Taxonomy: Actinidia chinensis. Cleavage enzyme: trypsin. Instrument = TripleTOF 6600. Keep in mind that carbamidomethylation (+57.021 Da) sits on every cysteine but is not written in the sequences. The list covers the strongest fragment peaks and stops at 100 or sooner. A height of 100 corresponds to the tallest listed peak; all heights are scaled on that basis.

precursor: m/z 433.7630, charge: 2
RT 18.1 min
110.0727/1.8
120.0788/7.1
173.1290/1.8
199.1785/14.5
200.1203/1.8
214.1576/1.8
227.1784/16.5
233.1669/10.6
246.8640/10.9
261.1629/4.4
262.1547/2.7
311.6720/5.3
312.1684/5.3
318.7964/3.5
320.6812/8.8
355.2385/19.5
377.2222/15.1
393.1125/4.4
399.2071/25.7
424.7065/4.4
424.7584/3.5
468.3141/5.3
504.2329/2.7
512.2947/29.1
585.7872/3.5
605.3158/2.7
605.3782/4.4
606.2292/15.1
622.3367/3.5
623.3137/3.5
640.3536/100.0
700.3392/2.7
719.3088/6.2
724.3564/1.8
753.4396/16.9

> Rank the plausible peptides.
ILQIHSR
Confidence: 99%
Competing matches: none

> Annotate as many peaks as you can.
110.0727,imm H
199.1785,a2
227.1784,b2
262.1547,y2
311.6720,y5-18(2+)
312.1684,y5-17(2+)
320.6812,y5(2+)
355.2385,b3
377.2222,y6(2+)
399.2071,y3
424.7584,precursor-18(2+)
468.3141,b4
512.2947,y4
605.3782,b5
622.3367,y5-18
640.3536,y5
753.4396,y6

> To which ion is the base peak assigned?
m/z 640.3536 is identified as y5, representing the last 5 residues (QIHSR), charge 1+.

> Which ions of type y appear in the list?
y2, y3, y4, y5 and y6.

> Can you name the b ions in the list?
b2, b3, b4 and b5.

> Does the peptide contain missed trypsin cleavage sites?
No, none.